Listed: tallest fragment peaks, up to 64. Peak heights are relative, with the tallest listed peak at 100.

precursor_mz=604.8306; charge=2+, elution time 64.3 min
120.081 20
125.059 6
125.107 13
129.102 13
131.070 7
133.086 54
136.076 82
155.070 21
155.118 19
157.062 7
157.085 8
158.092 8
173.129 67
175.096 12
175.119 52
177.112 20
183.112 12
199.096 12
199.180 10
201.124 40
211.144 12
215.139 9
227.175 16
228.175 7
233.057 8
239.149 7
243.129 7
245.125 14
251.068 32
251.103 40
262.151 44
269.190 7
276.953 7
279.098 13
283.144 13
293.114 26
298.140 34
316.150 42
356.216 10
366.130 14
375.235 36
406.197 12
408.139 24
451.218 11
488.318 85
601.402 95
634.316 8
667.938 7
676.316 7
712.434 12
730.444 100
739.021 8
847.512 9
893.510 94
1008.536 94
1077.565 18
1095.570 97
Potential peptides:
1) LSDYEILISR - confident
Modified residues: none | Elemental formula: C54H89N13O18 | Share of listed intensity explained: 76% | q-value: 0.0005 | Order taken from the database: none
Fragment assignments: 136.08 -> Y immonium, 158.09 -> y1-NH3, 173.13 -> a2, 175.12 -> y1, 183.11 -> b2-H2O, 199.18 -> internal IL-CO, 201.12 -> b2, 227.18 -> internal IL, 245.13 -> y2-NH3, 251.10 -> internal DY-CO, 262.15 -> y2, 279.10 -> internal DY, 293.11 -> internal YE, 298.14 -> b3-H2O, 316.15 -> b3, 356.22 -> internal EIL, 366.13 -> internal SDY, 375.24 -> y3, 406.20 -> internal YEI, 408.14 -> internal DYE, 488.32 -> y4, 601.40 -> y5, 712.43 -> y6-H2O, 730.44 -> y6, 893.51 -> y7, 1008.54 -> y8, 1077.57 -> y9-H2O, 1095.57 -> y9

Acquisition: Photoaffinity probe (7.5 µM) labelling with UV crosslinking, then click chemistry to biotin-TAMRA. Streptavidin enrichment with on-bead trypsin/Lys-C digestion, or in-gel digestion. Nano-LC on a 50 cm C18 column, DDA on Q Exactive Plus/HF. Enzymatic digestion was performed using trypsin.